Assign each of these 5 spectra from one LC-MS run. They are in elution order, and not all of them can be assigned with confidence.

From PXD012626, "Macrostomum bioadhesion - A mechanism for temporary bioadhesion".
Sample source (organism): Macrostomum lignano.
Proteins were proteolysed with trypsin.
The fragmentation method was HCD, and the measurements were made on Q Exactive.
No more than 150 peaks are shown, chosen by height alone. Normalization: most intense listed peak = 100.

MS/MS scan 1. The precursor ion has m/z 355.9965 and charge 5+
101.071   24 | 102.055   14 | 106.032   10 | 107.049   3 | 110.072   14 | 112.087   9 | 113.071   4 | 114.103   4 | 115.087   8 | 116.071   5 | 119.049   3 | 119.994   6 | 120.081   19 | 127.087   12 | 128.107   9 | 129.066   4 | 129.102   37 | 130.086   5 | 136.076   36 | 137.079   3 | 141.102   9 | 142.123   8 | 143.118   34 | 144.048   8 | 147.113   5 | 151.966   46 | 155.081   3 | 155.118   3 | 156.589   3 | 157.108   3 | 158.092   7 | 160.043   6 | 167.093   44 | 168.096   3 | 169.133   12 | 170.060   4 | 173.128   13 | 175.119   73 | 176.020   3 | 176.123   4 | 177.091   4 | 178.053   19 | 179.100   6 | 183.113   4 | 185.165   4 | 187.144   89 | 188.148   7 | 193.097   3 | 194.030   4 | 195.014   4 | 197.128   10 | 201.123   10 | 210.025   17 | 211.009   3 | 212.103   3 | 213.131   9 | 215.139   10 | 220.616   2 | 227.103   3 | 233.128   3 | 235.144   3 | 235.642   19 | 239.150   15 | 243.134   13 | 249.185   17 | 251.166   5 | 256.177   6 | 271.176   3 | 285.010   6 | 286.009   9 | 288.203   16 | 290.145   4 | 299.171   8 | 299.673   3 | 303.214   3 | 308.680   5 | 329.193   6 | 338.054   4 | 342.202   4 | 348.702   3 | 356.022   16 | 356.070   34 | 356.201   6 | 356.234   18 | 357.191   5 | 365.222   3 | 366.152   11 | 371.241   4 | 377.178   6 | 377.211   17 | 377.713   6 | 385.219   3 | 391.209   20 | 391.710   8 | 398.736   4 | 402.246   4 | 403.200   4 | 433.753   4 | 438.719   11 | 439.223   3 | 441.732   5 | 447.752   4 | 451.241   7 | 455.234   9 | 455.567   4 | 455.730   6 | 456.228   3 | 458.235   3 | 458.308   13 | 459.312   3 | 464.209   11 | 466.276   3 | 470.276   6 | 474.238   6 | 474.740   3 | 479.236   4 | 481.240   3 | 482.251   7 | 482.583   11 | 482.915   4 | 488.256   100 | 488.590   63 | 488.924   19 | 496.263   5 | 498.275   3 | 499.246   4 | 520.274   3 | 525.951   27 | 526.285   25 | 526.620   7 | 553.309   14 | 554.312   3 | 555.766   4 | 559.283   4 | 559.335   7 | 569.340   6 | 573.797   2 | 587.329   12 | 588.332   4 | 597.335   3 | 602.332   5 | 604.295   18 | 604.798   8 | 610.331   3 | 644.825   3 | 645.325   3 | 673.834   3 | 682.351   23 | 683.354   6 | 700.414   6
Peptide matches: {"VTIVRPYAH(+57.02)ESYKR": "75%"}
Fragment ions:
488.26  y11^3
175.12  y1
488.59  y11^3 isotope
136.08  imm. Y
525.95  y12^3
526.29  y12^3 isotope
682.35  y5
488.92  y11^3 2nd isotope
604.30  y9^2
102.06  imm. E
553.31  y4
110.07  imm. H
173.13  a2
438.72  y6^2
201.12  b2
112.09  imm. R-17
455.23  y10^3
604.80  y9^2 isotope
158.09  y1-17
526.62  y12^3 2nd isotope
474.24  y7^2
683.35  y5 isotope
176.12  y1 isotope
555.77  y8^2
455.57  y10^3 isotope
183.11  b2-18
403.20  y9^3
137.08  imm. Y isotope
673.83  y10-17^2
303.21  y2
466.28  y3
554.31  y4 isotope
439.22  y6^2 isotope
474.74  y7^2 isotope
157.11  y1-18

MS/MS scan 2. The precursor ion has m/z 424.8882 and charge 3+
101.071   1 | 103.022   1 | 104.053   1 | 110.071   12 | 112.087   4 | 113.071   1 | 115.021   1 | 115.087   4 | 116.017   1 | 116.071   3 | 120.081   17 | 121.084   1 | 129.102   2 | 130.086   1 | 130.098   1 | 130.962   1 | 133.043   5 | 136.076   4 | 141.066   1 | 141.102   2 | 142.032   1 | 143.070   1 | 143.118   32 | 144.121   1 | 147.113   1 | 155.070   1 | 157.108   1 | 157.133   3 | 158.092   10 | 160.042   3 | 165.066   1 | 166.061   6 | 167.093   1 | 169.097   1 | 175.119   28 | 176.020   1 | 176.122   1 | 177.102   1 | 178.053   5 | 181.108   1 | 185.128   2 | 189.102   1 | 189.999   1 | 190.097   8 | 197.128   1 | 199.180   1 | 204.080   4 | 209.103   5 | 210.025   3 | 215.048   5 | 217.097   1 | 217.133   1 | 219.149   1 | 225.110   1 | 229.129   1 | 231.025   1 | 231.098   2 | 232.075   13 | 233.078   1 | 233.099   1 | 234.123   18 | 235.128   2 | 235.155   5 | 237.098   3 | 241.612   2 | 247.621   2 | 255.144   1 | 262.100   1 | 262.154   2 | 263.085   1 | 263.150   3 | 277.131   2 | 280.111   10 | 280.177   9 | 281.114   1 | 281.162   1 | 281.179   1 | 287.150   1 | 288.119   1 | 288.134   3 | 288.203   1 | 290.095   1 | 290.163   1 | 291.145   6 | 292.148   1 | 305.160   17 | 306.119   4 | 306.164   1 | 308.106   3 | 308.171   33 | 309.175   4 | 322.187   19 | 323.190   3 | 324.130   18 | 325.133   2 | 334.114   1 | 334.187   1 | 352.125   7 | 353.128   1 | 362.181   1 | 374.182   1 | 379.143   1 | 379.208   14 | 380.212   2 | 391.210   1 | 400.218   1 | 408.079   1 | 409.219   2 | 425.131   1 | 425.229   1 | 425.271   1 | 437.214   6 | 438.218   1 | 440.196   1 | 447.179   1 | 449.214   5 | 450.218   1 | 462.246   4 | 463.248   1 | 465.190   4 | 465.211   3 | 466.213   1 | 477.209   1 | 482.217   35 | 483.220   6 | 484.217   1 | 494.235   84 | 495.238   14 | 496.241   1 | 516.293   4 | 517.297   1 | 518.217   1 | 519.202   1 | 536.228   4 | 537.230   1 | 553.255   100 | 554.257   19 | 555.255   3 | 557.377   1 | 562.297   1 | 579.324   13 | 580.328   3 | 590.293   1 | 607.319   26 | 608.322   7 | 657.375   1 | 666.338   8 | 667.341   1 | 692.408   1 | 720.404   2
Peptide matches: {"(+57.02)-IHADLIAC(+57.02)FR": "45%", "IH(+57.02)ADLIAC(+57.02)FR": "25%"}
Fragment ions (top candidate):
553.26  y4
494.24  b4
482.22  y3
308.17  b2
143.12  a1
175.12  y1
607.32  b5
554.26  y4 isotope
322.19  y2
324.13  int(HAD)
120.08  imm. F
305.16  y2-17
495.24  b4 isotope
379.21  b3
232.08  int(AC(+57.02))
579.32  a5
110.07  imm. H
280.11  int(C(+57.02)F-28)
158.09  y1-17
280.18  a2
666.34  y5
608.32  b5 isotope
437.21  int(HADL)
483.22  y3 isotope
133.04  imm. C(cam)
209.10  int(HA)
309.18  b2 isotope
204.08  int(AC(+57.02)-28)
465.19  y3-17
112.09  imm. R-17
536.23  y4-17
308.11  int(C(+57.02)F)
580.33  a5 isotope
157.13  int(IA-28)
323.19  y2 isotope
247.62  b4^2
185.13  int(IA)
720.40  b6
277.13  y4^2
380.21  b3 isotope
241.61  y3^2
325.13  int(HAD) isotope
306.16  y2-17 isotope
496.24  b4 2nd isotope
667.34  y5 isotope
379.14  int(AC(+57.02)F)
281.18  a2 isotope
144.12  a1 isotope
176.12  y1 isotope
121.08  imm. F isotope
157.11  y1-18
233.10  y3-17^2
438.22  int(HADL) isotope
233.08  int(AC(+57.02)) isotope
281.11  int(C(+57.02)F-28) isotope
537.23  y4-17 isotope
181.11  int(HA-28)
692.41  a6
290.16  b2-18

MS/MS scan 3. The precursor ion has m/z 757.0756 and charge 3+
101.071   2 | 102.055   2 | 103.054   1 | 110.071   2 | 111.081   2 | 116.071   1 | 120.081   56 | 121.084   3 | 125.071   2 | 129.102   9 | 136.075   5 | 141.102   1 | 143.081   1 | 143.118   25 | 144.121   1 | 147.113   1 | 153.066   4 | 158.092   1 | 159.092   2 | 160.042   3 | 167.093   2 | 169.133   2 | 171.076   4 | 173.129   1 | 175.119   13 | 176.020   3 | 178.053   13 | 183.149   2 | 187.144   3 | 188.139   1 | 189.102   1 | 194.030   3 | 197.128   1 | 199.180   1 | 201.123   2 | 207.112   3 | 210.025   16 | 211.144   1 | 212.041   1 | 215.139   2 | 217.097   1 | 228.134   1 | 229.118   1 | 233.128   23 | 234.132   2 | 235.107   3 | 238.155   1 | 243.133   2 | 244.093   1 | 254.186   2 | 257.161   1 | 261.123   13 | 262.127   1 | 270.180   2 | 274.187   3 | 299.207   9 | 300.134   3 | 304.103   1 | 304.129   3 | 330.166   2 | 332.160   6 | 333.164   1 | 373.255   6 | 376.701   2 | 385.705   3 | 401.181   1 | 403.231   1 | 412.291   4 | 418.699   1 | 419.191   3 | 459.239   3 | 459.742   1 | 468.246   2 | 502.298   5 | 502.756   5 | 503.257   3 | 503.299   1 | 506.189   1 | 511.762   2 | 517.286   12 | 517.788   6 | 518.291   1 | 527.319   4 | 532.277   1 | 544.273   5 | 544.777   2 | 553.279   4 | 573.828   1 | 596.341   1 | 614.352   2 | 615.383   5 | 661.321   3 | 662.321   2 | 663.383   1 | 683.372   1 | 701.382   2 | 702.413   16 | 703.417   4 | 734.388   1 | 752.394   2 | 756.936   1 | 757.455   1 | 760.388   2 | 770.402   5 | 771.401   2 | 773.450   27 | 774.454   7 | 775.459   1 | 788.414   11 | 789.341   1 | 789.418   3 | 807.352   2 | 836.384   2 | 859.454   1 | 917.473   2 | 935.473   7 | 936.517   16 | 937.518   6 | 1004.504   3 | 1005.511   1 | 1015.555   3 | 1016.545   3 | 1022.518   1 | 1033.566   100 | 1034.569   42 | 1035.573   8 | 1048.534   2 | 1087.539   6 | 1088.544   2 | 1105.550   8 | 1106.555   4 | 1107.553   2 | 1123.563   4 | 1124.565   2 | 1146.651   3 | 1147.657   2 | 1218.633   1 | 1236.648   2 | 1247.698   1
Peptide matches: {"(+57.02)-LKIDSSSFSTLPYASLEVVR": "60%", "LK(+57.02)IDSSSFSTLPYASLEVVR": "10%"}
Fragment ions (top candidate):
1033.57  y9
120.08  imm. F
1034.57  y9 isotope
773.45  y7
143.12  a1
233.13  int(PY-28)
936.52  y8
702.41  y6
261.12  int(PY)
175.12  y1
517.29  y9^2
788.41  b7
299.21  b2
1035.57  y9 2nd isotope
1105.55  b10-18
774.45  y7 isotope
373.26  y3
517.79  y9^2 isotope
332.16  int(PYA)
937.52  y8 isotope
770.40  b7-18
615.38  y5
502.30  y4
502.76  b9-18^2
136.08  imm. Y
1123.56  b10
703.42  y6 isotope
1106.56  b10-18 isotope
527.32  b4
412.29  b3
553.28  b10-18^2
121.08  imm. F isotope
187.14  int(TL-28)
789.42  b7 isotope
459.24  b8-18^2
207.11  int(SF-28)
385.71  b7-18^2
1015.56  y9-18
274.19  y2
1004.50  b9-18
503.26  b9-18^2 isotope
235.11  int(SF)
1016.55  y9-17
1146.65  y10
661.32  int(PYASLE)
419.19  int(PYAS)
102.06  imm. E
215.14  int(TL)
468.25  b8^2
234.13  int(PY-28) isotope
771.40  b7-18 isotope
243.13  int(LE)
701.38  b6
917.47  b8-18
183.15  int(LP-28)
1236.65  b11
1124.57  b10 isotope
511.76  b9^2
1107.55  b10-18 2nd isotope
330.17  int(SLE)
614.35  b5
201.12  int(SL)
662.32  int(PYASLE) isotope
1147.66  y10 isotope
141.10  b2-18^2
217.10  int(SF-18)
158.09  y1-17
459.74  b8-18^2 isotope
333.16  int(PYA) isotope
1005.51  b9-18 isotope
144.12  a1 isotope
1218.63  b11-18
257.16  y2-17
1022.52  b9
211.14  int(LP)
596.34  b5-18
573.83  y10^2
503.30  y4 isotope
683.37  b6-18
1247.70  y11
173.13  int(SL-28)
197.13  int(TL-18)
532.28  int(PYASL)
775.46  y7 2nd isotope
229.12  int(ID)
518.29  y9^2 2nd isotope
262.13  int(PY) isotope

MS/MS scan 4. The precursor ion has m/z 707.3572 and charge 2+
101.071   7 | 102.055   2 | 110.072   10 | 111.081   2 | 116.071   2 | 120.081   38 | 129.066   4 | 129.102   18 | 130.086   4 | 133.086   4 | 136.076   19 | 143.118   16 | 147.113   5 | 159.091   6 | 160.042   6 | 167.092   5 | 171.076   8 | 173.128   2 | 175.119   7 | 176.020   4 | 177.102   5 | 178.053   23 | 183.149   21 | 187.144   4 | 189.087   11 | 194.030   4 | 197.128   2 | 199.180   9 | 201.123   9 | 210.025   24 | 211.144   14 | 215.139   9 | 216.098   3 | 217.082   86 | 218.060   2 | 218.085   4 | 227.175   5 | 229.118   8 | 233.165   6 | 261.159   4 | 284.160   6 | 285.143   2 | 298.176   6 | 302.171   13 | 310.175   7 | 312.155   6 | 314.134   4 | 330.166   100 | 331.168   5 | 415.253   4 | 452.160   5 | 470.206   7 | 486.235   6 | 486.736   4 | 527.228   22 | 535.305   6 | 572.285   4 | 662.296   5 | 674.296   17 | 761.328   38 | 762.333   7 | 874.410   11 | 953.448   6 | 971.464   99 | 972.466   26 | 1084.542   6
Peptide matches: {"TDLLPLSFGC(+57.02)YK": "99%"}
Chemical formula: C65H100N14O19S; Mass error: -0.8 ppm; Share of listed intensity explained: 77%; Order not shown by the fragments: T1-D2
Fragment ions:
330.17  b3
971.46  y8
217.08  b2
120.08  imm. F
761.33  y6
972.47  y8 isotope
527.23  y4
183.15  int(LP-28)
136.08  imm. Y
129.10  y1-18
674.30  y5
211.14  int(LP)
302.17  a3
874.41  y7
189.09  a2
201.12  int(LS)
199.18  int(LL-28)
229.12  int(DL)
762.33  y6 isotope
470.21  y3
310.18  y2
1084.54  y9
486.24  y8^2
312.16  b3-18
298.18  int(PLS)
953.45  y8-18
227.18  int(LL)
331.17  b3 isotope
147.11  y1
662.30  int(PLSFGC(+57.02))
452.16  int(SFGC(+57.02))
486.74  y8^2 isotope
130.09  y1-17
218.09  b2 isotope
218.06  int(GC(+57.02))
173.13  int(LS-28)

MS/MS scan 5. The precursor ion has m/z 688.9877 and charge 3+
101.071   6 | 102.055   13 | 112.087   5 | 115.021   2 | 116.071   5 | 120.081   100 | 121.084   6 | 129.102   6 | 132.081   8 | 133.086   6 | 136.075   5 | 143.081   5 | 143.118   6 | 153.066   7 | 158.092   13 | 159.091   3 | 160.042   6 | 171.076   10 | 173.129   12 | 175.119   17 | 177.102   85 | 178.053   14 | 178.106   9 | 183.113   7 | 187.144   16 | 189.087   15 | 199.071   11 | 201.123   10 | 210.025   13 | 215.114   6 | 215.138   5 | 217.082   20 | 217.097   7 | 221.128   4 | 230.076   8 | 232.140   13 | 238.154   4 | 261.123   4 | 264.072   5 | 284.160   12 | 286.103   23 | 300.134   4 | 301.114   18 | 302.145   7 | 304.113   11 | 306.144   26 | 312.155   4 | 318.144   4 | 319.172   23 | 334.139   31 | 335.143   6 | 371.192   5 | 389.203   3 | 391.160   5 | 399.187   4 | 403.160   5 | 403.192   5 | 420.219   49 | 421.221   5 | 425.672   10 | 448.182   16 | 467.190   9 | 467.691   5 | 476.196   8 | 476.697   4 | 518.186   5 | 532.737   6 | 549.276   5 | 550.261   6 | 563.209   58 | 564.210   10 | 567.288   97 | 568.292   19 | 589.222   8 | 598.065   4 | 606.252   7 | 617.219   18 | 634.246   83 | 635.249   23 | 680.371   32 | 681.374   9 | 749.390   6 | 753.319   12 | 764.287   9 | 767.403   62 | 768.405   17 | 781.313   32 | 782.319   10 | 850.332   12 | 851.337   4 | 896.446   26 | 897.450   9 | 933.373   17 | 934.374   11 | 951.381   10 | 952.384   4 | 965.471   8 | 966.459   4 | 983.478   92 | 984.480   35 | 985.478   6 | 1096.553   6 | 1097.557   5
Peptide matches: {"(+57.02)-FENDAFSTISESLFTSGR": "70%"}
Fragment ions:
120.08  imm. F
567.29  y5
983.48  y9
177.10  a1
634.25  b5
767.40  y7
563.21  b4
420.22  y4
984.48  y9 isotope
781.31  b6
680.37  y6
334.14  b2
896.45  y8
306.14  a2
319.17  y3
286.10  int(SES-18)
635.25  b5 isotope
217.08  int(SE)
568.29  y5 isotope
617.22  b5-17
301.11  int(NDA)
768.41  y7 isotope
175.12  y1
187.14  int(TI-28)
448.18  b3
189.09  int(ST)
158.09  y1-17
102.06  imm. E
232.14  y2
850.33  b7-18
753.32  a6
173.13  int(IS-28)
199.07  int(SE-18)
304.11  int(SES)
951.38  b8-18
201.12  int(IS)
782.32  b6 isotope
171.08  int(ST-18)
564.21  b4 isotope
764.29  b6-17
897.45  y8 isotope
681.37  y6 isotope
178.11  a1 isotope
965.47  y9-18
230.08  int(ND)
302.15  y3-17
606.25  a5
183.11  int(IS-18)
1096.55  y10
985.48  y9 2nd isotope
550.26  y5-17
121.08  imm. F isotope
215.11  y2-17
749.39  y7-18
335.14  b2 isotope
215.14  int(TI)
549.28  y5-18
112.09  imm. R-17
1097.56  y10 isotope
403.19  y4-17
421.22  y4 isotope
851.34  b7-18 isotope
952.38  b8-18 isotope
966.46  y9-17
389.20  int(STIS)